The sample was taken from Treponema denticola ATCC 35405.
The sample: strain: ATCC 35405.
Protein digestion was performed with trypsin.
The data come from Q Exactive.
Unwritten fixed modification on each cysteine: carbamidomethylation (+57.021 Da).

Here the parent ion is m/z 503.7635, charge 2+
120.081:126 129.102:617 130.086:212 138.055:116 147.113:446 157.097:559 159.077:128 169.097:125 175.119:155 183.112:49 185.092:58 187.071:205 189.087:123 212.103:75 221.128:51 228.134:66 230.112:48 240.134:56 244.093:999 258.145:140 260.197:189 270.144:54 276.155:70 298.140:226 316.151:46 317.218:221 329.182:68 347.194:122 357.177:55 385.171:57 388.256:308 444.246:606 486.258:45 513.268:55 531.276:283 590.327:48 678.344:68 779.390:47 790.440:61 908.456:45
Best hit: VGATFSPAEK (99%)
Modified residues: none | Error: -0.7 ppm | Explained intensity: 58% | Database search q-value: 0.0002 | Protein's organism: Treponema denticola | Order not shown by the fragments: V1-G2
Peak assignments: 147.113 = y1, 276.155 = y2, 347.194 = y3, 444.246 = y4, 531.276 = y5, 678.344 = y6, 779.390 = y7, 157.097 = b2, 228.134 = b3, 329.182 = b4, 130.086 = y1-NH3, 258.145 = y2-H2O, 513.268 = y5-H2O, 129.102 = a2, 169.097 = internal PA, 185.092 = internal SP, 212.103 = internal GAT-H2O, 230.112 = internal GAT, 298.140 = internal PAE, 385.171 = internal SPAE, 120.081 = immonium F